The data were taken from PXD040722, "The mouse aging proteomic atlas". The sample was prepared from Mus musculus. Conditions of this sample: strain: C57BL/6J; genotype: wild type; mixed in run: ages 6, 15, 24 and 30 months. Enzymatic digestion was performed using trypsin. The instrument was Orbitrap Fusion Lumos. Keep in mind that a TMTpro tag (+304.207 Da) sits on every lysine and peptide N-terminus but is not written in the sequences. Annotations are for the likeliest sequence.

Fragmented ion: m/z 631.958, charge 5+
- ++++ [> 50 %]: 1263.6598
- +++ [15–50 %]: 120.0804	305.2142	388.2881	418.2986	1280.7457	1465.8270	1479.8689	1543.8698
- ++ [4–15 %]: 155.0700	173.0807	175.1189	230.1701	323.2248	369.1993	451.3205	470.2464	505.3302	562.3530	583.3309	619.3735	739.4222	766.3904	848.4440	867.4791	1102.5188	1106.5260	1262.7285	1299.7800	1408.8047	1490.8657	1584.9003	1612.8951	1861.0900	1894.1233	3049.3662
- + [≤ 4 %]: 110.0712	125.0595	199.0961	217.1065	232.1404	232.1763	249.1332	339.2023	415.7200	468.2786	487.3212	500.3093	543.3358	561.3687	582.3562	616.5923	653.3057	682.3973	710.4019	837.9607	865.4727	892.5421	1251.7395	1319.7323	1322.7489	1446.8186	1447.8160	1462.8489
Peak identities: 175.1189 -> y1+, 232.1404 -> y2+, 369.1993 -> y3+, 470.2464 -> y4+, 583.3309 -> y5+, 682.3973 -> y6+, 739.4222 -> y7+, 867.4791 -> y8+, 1299.7800 -> y9+, 1446.8186 -> y10+, 1543.8698 -> y11+, 865.4727 -> y18+++, 418.2986 -> b1+, 505.3302 -> b2+, 562.3530 -> b3+, 619.3735 -> b4+, 848.4440 -> b6+, 1280.7457 -> b7+, 1408.8047 -> b8+, 1465.8270 -> b9+, 1612.8951 -> b10+, 1479.8689 -> y11-CH4SO+, 487.3212 -> b2-H2O+, 1262.7285 -> b7-H2O+, 1447.8160 -> b9-H2O+, 1584.9003 -> a10+, 561.3687 -> internal KQ, 110.0712 -> H immonium, 120.0804 -> F immonium, 305.2142 -> intact tag
Candidates:
  ISGGNDKQGFPM(+15.99)KQGVLTHGR | 99%
Matched intensity: 56% | Cleavages seen: 19 of 20 | Source protein: Small ribosomal subunit protein eS6 (Rps6, P62754) | Residues: 52-72 | Taxon: Mus musculus | Observed mass: 3154.754 Da